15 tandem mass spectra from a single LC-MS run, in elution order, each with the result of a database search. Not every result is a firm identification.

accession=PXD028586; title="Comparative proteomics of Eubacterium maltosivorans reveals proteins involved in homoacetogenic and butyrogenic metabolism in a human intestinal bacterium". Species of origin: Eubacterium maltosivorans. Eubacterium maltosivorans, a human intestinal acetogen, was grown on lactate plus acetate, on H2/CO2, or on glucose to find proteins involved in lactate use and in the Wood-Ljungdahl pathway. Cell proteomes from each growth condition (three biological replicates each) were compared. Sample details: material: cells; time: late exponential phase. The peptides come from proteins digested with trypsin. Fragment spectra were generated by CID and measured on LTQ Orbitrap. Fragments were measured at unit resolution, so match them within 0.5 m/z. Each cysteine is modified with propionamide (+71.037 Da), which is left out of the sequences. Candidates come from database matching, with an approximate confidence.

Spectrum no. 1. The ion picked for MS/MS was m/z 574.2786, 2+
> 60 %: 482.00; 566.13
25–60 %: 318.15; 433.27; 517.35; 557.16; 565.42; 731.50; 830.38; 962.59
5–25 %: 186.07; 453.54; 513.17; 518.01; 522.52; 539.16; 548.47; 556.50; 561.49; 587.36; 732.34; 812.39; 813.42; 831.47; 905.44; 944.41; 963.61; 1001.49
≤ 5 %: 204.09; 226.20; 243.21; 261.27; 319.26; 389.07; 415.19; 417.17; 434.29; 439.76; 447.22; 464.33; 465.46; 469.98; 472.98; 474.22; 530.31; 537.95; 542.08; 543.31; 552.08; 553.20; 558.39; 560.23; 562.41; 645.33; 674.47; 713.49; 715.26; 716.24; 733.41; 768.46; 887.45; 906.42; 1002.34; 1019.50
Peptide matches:
- NAGCGLKN[Deamidated]GGGK - 99%
Annotated peaks: y2 = 204.09, y3 = 261.27, y4 = 318.15, y5 = 433.27, y6 = 561.49, y7 = 674.47, y8 = 731.50, y9 = 905.44, y9 2+ = 453.54, y10 = 962.59, y10 2+ = 482.00, y11 2+ = 517.35, b4 = 417.17, b6 = 587.36, b7 = 715.26, b8 = 830.38, b9 = 887.45, b10 = 944.41, b11 = 1001.49, y5-H2O = 415.19, b3-NH3 = 226.20, b8-H2O = 812.39, b8-NH3 = 813.42, p-H2O 2+ = 565.42, p-NH3 2+ = 566.13, y5 iso1 = 434.29, y6 iso1 = 562.41, b7 iso1 = 716.24, y8 iso1 = 732.34, b8 iso1 = 831.47, y9 iso1 = 906.42, y10 iso1 = 963.61, b11 iso1 = 1002.34

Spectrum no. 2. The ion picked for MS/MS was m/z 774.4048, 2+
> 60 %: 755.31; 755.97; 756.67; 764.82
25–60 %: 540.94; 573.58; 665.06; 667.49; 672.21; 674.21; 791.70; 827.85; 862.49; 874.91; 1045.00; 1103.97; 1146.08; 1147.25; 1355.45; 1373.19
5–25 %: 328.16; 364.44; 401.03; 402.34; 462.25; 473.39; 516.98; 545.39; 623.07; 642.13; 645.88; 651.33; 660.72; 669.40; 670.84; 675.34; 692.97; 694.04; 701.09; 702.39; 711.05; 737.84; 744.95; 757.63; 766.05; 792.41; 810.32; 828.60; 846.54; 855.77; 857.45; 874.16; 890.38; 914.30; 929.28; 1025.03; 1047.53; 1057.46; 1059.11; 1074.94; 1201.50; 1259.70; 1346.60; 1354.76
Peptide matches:
- TVNETETAQTAIIR via the M+1 peak - 99%
Annotated peaks: y5 = 573.58, y10 = 1103.97, b5 = 545.39, b8 = 846.54, b12 = 1259.70, b13-H2O = 1354.76, y12 2+ or b6 = 674.21, p-H2O 2+ = 764.82

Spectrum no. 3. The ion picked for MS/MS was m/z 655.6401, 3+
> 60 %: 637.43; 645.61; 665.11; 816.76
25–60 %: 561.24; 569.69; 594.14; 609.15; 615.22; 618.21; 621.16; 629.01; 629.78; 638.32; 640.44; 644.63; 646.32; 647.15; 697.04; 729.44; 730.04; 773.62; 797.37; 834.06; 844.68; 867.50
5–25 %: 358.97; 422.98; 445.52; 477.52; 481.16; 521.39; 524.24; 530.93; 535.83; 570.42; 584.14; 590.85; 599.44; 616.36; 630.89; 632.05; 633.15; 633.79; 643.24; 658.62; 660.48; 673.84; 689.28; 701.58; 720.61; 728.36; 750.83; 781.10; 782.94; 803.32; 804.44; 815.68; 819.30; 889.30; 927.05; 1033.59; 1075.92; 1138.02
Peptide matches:
- ETEFEAAPVTYDGELHR via the M+1 peak - 80%
Annotated peaks: y7 = 889.30, y10 2+ = 594.14, y11 2+ = 629.78, y12 2+ = 665.11, y13 2+ = 729.44, y15 2+ = 867.50, b5-H2O = 618.21, b6-H2O = 689.28, b13-H2O 2+ = 697.04

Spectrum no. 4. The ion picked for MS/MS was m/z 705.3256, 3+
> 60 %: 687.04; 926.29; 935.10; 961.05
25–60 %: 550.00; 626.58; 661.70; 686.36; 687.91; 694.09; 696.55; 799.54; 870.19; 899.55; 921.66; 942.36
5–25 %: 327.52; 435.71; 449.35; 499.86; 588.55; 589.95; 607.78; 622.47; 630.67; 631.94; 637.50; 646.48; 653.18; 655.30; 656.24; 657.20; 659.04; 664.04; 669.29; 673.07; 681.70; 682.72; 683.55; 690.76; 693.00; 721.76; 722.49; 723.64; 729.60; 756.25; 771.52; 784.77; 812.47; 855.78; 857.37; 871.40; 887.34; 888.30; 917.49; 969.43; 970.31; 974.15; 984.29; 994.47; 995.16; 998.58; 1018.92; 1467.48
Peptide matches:
- IMVKPDSVNDDDMM[Oxidation]MLSR via the M+1 peak - 45%
- IMVKPDSVNDDDMMM[Oxidation]LSR via the M+1 peak - 35%
- IMVKPDSVNDDDM[Oxidation]MMLSR via the M+1 peak - 15%
Annotated peaks under the best match: y5 = 653.18, y7 = 899.55, y10 2+ = 622.47, y16 2+ = 935.10, b8 2+ = 435.71, b9 = 984.29, b10 2+ = 550.00, b11 2+ = 607.78, b16 2+ = 926.29, b13-H2O 2+ = 721.76, b16-H2O 2+ = 917.49, b17-H2O 2+ = 961.05, b15 2+ or b8 = 870.19

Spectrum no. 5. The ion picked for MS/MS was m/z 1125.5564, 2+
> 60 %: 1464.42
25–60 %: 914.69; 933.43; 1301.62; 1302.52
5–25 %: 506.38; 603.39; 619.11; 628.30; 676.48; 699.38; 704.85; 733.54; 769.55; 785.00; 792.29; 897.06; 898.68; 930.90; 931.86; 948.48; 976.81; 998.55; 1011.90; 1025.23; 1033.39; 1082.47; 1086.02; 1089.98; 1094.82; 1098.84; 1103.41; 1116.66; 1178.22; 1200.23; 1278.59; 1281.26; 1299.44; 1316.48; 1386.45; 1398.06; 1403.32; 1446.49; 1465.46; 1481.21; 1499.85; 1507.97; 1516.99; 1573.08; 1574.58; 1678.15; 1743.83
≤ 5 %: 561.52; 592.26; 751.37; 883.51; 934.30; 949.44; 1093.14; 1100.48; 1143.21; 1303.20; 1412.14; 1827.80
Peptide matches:
- NSQNQNVYPATVSIGGITEEK via the M+1 peak - 99%
Annotated peaks: y4 = 506.38, y5 = 619.11, y6 = 676.48, y9 = 933.43, y13 = 1301.62, y14 = 1464.42, b8 = 948.48, b12 = 1316.48, b17 = 1743.83, b12-NH3 = 1299.44, b13-NH3 = 1386.45, b18-NH3 = 1827.80, y9 iso1 = 934.30, b8 iso1 = 949.44, y13 iso1 = 1302.52, y14 iso1 = 1465.46

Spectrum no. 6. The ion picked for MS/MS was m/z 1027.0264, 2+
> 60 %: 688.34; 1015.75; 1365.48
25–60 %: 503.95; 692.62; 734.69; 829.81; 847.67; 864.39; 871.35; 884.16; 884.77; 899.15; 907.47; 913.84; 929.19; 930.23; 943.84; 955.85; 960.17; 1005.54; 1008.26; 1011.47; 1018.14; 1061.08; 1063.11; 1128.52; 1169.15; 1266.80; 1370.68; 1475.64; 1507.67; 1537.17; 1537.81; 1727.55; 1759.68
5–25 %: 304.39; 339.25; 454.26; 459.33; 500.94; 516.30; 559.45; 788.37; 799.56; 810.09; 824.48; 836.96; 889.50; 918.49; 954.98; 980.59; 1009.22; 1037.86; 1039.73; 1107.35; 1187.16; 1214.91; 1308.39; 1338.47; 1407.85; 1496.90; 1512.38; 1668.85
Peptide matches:
- IIVGYTYDDEPVTAGQLKA - 99%
Annotated peaks: y4 = 459.33, y5 = 516.30, y7 = 688.34, y9 = 884.16, y11 = 1128.52, y14 = 1507.67, y16 = 1727.55, y16 2+ = 864.39, y17 2+ = 913.84, b7 = 810.09, b12 = 1365.48, b14 = 1537.81, b8-H2O = 907.47, p-H2O 2+ = 1018.14

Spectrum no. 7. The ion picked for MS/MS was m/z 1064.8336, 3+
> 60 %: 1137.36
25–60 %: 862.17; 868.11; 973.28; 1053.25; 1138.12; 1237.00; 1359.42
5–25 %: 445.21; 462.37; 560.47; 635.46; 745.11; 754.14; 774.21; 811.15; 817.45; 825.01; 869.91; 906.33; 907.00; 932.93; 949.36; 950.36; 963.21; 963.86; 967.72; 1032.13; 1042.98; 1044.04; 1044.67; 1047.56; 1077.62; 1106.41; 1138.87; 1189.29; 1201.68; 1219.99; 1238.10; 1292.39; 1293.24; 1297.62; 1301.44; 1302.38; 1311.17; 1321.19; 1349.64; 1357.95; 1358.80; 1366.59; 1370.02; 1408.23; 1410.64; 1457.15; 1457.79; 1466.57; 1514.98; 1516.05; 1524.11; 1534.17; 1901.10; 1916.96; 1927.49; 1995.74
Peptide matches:
- EFAENEAKPIAQEIDEEERFPQ[Deamidated]ETVDK - 60%
- EFAENEAKPIAQ[Deamidated]EIDEEERFPQETVDK - 20%
- EFAEN[Deamidated]EAKPIAQEIDEEERFPQETVDK - 5%
Annotated peaks under the best match: y4 = 462.37, y7 = 817.45, y15 2+ = 932.93, y19 2+ = 1137.36, y20 2+ = 1201.68, y23 3+ = 906.33, y24 3+ = 949.36, b13 = 1457.79, b23 2+ = 1366.59, b25 2+ = 1466.57, y4-NH3 = 445.21, y23-H2O 2+ = 1349.64, b7-NH3 = 774.21, b25-H2O 2+ = 1457.15, b26-H2O 2+ = 1514.98, y22-H2O 3+ or b22-H2O 3+ = 862.17, b21 2+ or y21 2+ = 1237.00, y22 2+ or b22 2+ = 1301.44

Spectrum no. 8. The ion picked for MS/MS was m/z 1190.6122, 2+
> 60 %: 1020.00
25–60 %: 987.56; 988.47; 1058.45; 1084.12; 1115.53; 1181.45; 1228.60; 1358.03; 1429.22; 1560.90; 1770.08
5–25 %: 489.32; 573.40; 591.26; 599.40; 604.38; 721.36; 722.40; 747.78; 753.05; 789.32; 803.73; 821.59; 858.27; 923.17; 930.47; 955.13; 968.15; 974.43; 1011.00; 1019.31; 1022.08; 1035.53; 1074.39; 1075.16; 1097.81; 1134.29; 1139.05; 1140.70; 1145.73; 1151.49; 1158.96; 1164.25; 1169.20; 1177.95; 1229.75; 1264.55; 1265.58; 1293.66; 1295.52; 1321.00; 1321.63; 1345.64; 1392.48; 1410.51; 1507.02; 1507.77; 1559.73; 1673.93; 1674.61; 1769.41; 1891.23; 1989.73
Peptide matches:
- IVEGPNPLMAELGAGGPATDVDKK via the M+1 peak - 98%
Annotated peaks: y4 = 489.32, y5 = 604.38, y9 = 930.47, y10 = 987.56, y11 = 1058.45, y12 = 1115.53, y13 = 1228.60, y14 = 1358.03, y16 = 1559.73, y18 = 1770.08, y21 2+ = 1020.00, y22 2+ = 1084.12, b11 = 1151.49, b12 = 1264.55, b13 = 1321.63, b18 = 1674.61, a13 = 1293.66, p-H2O 2+ = 1181.45, y10 iso1 = 988.47, y13 iso1 = 1229.75, y16 iso1 = 1560.90

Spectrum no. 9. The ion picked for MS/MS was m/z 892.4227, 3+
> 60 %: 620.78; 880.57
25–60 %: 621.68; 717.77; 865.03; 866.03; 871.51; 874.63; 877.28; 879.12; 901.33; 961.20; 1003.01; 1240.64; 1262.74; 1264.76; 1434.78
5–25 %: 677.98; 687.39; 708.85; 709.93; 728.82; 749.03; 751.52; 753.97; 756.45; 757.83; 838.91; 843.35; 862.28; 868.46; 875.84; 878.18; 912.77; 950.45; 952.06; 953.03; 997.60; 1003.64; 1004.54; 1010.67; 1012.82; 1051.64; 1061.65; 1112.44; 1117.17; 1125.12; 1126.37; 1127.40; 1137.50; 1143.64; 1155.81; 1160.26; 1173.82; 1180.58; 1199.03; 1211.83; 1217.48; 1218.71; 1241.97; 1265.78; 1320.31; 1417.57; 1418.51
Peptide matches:
- ELLAENPDKYFNPNQFSNEYNK via the M+1 peak - 99%
Annotated peaks: y7 = 901.33, y9 = 1143.64, y10 = 1240.64, y10 2+ = 620.78, y11 2+ = 677.98, y12 2+ = 751.52, y16 2+ = 1003.01, y19 2+ = 1160.26, b9 = 1010.67, b12 = 1434.78, b12 2+ = 717.77, b16 2+ = 961.20, b18 2+ = 1061.65, b21 2+ = 1264.76, b19-H2O 2+ = 1117.17, b19 2+ or y9-NH3 = 1126.37

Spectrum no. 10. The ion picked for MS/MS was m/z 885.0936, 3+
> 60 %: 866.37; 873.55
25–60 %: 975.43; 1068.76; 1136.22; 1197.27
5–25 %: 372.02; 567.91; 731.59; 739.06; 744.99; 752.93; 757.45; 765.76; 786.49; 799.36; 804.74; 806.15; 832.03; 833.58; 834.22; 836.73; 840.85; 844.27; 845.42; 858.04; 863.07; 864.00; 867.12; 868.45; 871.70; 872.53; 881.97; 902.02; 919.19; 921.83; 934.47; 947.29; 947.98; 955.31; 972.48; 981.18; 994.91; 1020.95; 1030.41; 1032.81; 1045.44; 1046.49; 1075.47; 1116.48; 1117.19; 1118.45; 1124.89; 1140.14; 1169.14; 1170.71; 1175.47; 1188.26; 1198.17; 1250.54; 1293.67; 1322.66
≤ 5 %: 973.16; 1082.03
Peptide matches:
- QMEEADFIVLN[Deamidated]KVDTLDDGDKEK - 80%
- QMEEADFIVLNKVDTLDDGDKEK via the M+1 peak - 10%
Annotated peaks under the best match: y16 2+ = 902.02, y17 2+ = 975.43, y19 2+ = 1068.76, y21 2+ = 1197.27, y10-NH3 = 1118.45, b3-NH3 = 372.02, b7-NH3 = 834.22, b8-NH3 = 947.29, b9-H2O = 1045.44, b9-NH3 = 1046.49, b18-H2O 2+ = 1030.41

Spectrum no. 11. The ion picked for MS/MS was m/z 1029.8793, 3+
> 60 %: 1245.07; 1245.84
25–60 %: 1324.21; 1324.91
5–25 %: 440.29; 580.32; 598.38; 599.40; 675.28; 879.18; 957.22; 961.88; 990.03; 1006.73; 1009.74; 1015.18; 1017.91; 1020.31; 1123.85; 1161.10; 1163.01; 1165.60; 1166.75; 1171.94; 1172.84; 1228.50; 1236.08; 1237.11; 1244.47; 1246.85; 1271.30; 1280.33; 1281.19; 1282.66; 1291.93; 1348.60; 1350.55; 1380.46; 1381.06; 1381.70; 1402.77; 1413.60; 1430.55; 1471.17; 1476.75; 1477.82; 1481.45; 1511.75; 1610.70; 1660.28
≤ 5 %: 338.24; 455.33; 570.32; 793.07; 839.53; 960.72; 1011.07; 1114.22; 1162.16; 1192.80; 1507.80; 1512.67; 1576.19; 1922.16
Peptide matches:
- KVVISAPAGNDLPTIVYGVNEETLTKDDK via the M+1 peak - 80%
- KVVISAPAGN[Deamidated]DLPTIVYGVNEETLTKDDK - 5%
Annotated peaks under the best match: y12 = 1348.60, y13 = 1511.75, y14 = 1610.70, y18 2+ = 1017.91, y21 2+ = 1161.10, y23 2+ = 1245.07, y24 2+ = 1280.33, y25 2+ = 1324.21, y26 2+ = 1380.46, y27 2+ = 1430.55, b4 = 440.29, b6 = 598.38, b12 = 1165.60, b15 = 1476.75, b25 2+ = 1291.93, b27 2+ = 1413.60, y18-NH3 2+ = 1009.74, y23-H2O 2+ = 1236.08, b6-H2O = 580.32, b25-H2O 2+ = 1282.66, a6 = 570.32, b6 iso1 = 599.40, b15 iso1 = 1477.82, y13 iso1 = 1512.67

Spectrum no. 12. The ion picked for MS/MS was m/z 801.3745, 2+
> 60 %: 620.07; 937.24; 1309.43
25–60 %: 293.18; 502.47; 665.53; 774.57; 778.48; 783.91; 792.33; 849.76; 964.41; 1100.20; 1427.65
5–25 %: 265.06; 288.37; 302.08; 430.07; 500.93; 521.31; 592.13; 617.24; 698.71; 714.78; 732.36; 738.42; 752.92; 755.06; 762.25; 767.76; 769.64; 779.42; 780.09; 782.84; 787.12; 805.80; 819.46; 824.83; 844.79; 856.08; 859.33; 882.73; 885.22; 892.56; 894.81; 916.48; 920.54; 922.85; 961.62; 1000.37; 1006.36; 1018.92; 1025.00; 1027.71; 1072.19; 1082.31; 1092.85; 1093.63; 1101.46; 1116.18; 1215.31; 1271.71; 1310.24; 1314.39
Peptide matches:
- YESEEDALYDVLR - 99%
Annotated peaks: y2 = 288.37, y4 = 502.47, y5 = 665.53, y6 = 778.48, y7 = 849.76, y8 = 964.41, y9 = 1093.63, y11 = 1309.43, b2 = 293.18, b8 = 937.24, b9 = 1100.20, b10 = 1215.31, b11 = 1314.39, b12 = 1427.65, b5-H2O = 620.07, a2 = 265.06, p-H2O 2+ = 792.33, y6 iso1 = 779.42, y11 iso1 = 1310.24

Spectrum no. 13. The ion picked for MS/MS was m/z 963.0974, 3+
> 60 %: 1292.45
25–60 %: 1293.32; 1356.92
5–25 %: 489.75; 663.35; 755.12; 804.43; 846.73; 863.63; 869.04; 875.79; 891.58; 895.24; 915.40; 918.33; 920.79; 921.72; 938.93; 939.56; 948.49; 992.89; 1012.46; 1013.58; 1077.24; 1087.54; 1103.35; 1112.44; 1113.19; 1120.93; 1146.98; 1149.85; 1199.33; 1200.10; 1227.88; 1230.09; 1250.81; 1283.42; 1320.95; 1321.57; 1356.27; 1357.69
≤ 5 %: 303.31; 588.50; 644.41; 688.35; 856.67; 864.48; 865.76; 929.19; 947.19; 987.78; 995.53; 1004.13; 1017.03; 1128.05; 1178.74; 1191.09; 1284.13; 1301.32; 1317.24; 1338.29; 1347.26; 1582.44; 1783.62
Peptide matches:
- DASDLWGKDVYETTEALEEACGEGAR via the M+1 peak - 99%
Annotated peaks: y3 = 303.31, y6 = 663.35, b6 = 688.35, b10 = 1087.54, b11 = 1250.81, b18 2+ = 1012.46, b19 2+ = 1077.24, b20 2+ = 1112.44, b21 2+ = 1199.33, b22 2+ = 1227.88, b23 2+ = 1292.45, b24 2+ = 1320.95, b25 2+ = 1356.92, b16 2+ or y16-H2O 2+ = 891.58

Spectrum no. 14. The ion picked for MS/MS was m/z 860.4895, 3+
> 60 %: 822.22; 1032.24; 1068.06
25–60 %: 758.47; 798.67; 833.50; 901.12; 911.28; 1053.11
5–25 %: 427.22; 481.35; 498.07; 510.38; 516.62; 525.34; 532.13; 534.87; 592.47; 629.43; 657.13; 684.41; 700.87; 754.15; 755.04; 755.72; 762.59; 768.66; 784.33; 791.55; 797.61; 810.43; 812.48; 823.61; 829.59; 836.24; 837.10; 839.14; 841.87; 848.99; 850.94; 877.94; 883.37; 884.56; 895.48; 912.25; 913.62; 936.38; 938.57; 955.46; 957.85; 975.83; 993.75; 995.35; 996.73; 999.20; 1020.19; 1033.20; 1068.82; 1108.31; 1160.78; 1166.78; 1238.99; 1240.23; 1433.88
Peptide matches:
- DNSKALEAAVIDLGIIAGQRPVVTK via the M+1 peak - 90%
Annotated peaks: y8 = 884.56, y12 = 1238.99, y18 2+ = 911.28, y19 2+ = 975.83, y20 2+ = 1032.24, y21 2+ = 1068.06, y24 3+ = 822.22, b6 = 629.43, b7 = 758.47, b8 = 829.59, b17-H2O 2+ = 839.14

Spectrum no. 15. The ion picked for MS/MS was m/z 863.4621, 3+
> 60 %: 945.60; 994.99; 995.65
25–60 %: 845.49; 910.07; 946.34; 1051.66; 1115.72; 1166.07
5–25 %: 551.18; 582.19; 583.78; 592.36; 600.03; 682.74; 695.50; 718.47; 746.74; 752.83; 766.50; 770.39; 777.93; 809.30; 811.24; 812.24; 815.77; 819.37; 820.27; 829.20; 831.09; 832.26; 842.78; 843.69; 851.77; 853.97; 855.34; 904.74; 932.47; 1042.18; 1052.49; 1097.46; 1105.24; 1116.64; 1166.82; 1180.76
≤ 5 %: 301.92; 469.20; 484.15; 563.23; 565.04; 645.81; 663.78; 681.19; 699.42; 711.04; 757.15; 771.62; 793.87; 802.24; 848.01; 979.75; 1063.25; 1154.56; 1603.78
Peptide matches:
- GSLTQLVAVVEGTVTADQVNEAMKK - 90%
Annotated peaks: y7 = 819.37, y14 2+ = 746.74, y15 2+ = 811.24, y17 2+ = 910.07, y18 2+ = 945.60, y19 2+ = 994.99, y19 3+ = 663.78, y20 2+ = 1051.66, y21 2+ = 1115.72, y22 2+ = 1166.07, y22 3+ = 777.93, y23 3+ = 815.77, b7 = 699.42, b8 = 770.39, b11 = 1097.46, b12 = 1154.56, y15-NH3 = 1603.78, b5-H2O = 469.20, b6-H2O = 582.19